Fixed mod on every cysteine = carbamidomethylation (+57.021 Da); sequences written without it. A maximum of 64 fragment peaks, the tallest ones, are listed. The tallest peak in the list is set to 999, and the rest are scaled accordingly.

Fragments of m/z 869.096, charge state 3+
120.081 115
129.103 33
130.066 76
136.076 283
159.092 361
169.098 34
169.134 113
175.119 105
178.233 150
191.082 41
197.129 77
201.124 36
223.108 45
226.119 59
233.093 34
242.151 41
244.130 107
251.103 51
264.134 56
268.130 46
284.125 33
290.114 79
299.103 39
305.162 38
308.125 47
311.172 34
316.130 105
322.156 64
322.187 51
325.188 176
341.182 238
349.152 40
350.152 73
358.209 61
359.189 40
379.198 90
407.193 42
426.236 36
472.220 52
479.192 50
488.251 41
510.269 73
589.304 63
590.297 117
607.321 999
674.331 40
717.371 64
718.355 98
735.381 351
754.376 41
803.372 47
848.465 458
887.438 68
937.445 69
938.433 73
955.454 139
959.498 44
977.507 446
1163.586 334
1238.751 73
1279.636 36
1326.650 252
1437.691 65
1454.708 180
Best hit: YSGVSLFSNPVQYWEIQPSTFR (99%)
PTMs: none
Calculated monoisotopic mass: 2604.2649 Da
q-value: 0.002
Source protein: Decorin (DCN, P07585)
Protein positions: 324-345
Protein's organism: Homo sapiens
Peak identities:
120.081 115 imm F
129.103 33 none
130.066 76 none
136.076 283 imm Y
159.092 361 imm W
169.098 34 none
169.134 113 int. PV-CO
175.119 105 y1
178.233 150 none
191.082 41 none
197.129 77 int. PV
201.124 36 int. SL
223.108 45 a2
226.119 59 int. QP
233.093 34 b2-H2O
242.151 41 int. IQ
244.130 107 int. SGV
251.103 51 b2
264.134 56 none
268.130 46 none
284.125 33 none
290.114 79 b3-H2O
299.103 39 none
305.162 38 y2-NH3
308.125 47 b3
311.172 34 int. NPV
316.130 105 int. WE
322.156 64 int. YW-CO
322.187 51 y2
325.188 176 int. PVQ
341.182 238 none
349.152 40 int. FSN
350.152 73 int. YW
358.209 61 none
359.189 40 y6-H2O++
379.198 90 a4
407.193 42 b4
426.236 36 int. IQPS
472.220 52 none
479.192 50 int. YWE
488.251 41 int. PVQY
510.269 73 y4
589.304 63 b6-H2O
590.297 117 y5-NH3
607.321 999 none
674.331 40 int. PVQYW
717.371 64 y6-H2O
718.355 98 y6-NH3
735.381 351 y6
754.376 41 b7
803.372 47 int. PVQYWE
848.465 458 y7
887.438 68 none
937.445 69 b9-H2O
938.433 73 b9-NH3
955.454 139 b9
959.498 44 y8-H2O
977.507 446 y8
1163.586 334 y9
1238.751 73 none
1279.636 36 b12
1326.650 252 y10
1437.691 65 y11-NH3
1454.708 180 y11

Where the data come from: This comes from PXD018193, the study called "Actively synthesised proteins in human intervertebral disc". Origin (species): Homo sapiens. The sample: material: annulus fibrosus; clinical group: adolescent idiopathic scoliosis (young, non-degenerated); treatment: ex vivo explant culture with heavy arginine and lysine in hypoxia (1% oxygen); time: 7 days; medium: arginine- and lysine-free alpha-MEM with 10% dialysed FBS, Arg6 and Lys4. Cleavage enzyme: trypsin. Instrument: Orbitrap Fusion Lumos, HCD.